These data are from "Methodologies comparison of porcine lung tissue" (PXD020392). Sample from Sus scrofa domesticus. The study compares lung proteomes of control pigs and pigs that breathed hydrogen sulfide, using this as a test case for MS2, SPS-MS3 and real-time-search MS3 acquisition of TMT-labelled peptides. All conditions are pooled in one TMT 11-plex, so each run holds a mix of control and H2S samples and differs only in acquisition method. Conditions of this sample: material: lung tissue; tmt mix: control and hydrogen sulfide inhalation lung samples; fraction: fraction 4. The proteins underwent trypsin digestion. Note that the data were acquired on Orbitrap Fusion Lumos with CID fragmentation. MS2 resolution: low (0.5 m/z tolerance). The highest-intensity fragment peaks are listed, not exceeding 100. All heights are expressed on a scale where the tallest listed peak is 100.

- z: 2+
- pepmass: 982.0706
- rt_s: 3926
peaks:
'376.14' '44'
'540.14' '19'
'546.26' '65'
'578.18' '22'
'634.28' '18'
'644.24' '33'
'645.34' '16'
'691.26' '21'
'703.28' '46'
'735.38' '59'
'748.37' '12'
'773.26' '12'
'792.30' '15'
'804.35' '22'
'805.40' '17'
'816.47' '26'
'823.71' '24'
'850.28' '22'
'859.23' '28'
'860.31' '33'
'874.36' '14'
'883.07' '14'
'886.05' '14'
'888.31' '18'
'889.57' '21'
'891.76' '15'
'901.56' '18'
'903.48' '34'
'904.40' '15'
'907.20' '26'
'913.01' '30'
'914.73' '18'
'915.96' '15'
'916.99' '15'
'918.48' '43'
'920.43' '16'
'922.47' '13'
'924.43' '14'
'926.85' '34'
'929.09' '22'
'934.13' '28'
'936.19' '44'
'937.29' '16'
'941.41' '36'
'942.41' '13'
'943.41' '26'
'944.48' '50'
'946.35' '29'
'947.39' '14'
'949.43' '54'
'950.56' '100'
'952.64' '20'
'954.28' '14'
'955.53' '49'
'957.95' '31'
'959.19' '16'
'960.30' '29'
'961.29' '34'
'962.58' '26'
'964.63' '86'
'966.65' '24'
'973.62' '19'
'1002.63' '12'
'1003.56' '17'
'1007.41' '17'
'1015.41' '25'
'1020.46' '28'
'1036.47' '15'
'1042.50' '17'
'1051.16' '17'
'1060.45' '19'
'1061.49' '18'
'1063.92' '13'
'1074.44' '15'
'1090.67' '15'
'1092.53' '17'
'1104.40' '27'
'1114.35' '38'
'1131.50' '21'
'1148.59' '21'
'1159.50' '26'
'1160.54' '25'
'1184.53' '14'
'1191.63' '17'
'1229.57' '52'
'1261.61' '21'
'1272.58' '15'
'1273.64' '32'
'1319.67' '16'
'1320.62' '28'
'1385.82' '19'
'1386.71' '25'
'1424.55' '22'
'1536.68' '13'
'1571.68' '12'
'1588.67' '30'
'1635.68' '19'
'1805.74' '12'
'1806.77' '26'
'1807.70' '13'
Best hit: [+229.1629]-VVTDETSVVLISDK[+229.1629]
Probability correct: 0.90
Modified residues: a TMT 6/10/11-plex tag on the N-terminus and a TMT 6/10/11-plex tag on K14 | Calculated monoisotopic mass: 1962.1291 Da | Precursor error: -1.2 ppm | Cleavages seen: 9 of 13 | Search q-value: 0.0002
Assigned peaks: 376.14 = y1 | 578.18 = y3 | 691.26 = y4 | 804.35 = y5 | 903.48 = y6 | 1002.63 = y7 | 1319.67 = y10 | 644.24 = b4 | 773.26 = b5 | 874.36 = b6 | 961.29 = b7 | 1060.45 = b8 | 1159.50 = b9 | 1272.58 = b10 | 1385.82 = b11 | 943.41 = b7-H2O | 1042.50 = b8-H2O | 645.34 = b4 isotope | 904.40 = y6 isotope